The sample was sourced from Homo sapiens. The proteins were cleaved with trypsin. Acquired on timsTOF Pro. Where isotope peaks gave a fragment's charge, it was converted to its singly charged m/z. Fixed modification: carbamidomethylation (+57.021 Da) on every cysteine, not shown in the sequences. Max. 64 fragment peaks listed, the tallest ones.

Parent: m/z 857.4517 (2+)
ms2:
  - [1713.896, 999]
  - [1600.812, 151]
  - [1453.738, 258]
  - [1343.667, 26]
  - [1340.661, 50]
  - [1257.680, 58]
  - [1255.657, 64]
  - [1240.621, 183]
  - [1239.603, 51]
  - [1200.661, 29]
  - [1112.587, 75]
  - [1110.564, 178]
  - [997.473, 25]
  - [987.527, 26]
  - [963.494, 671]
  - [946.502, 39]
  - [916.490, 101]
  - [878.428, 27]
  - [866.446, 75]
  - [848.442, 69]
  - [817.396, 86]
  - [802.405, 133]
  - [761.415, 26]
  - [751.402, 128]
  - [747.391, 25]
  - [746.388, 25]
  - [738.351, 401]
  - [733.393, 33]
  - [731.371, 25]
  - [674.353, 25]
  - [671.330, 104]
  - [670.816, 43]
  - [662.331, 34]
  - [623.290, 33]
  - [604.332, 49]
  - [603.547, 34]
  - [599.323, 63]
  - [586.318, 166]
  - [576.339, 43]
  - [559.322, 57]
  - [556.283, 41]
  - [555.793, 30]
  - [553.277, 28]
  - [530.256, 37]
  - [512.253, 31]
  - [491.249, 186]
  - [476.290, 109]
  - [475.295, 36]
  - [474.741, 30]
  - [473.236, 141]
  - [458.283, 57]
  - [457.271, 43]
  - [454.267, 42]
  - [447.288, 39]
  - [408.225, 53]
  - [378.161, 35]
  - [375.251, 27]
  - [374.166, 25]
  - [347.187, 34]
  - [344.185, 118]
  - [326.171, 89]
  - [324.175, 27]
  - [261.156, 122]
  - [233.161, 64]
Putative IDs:
1) LFITEFPKPEFMSK: 99%
Mods: none
Elemental formula: C83H124N16O21S
Calculated mass: 1712.8848 Da
Error: +2.4 ppm
Intensity explained: 64%
Protein: 5'-AMP-activated protein kinase subunit gamma-1 (PRKAG1, P54619)
Peak assignments: 233.16 (a2), 261.16 (b2), 475.30 (b4), 491.25 (int(FITE)), 512.25 (y4), 555.79 (y9^2), 576.34 (a5), 586.32 (b5-18), 599.32 (int(PKPEF)), 604.33 (b5), 623.29 (y5-18), 662.33 (y11-17^2), 733.39 (b6-18), 738.35 (y6), 751.40 (b6), 848.44 (b7), 866.45 (y7), 963.49 (y8), 1110.56 (y9), 1239.60 (y10), 1340.66 (y11), 1453.74 (y12), 1600.81 (y13), 1713.90 (p)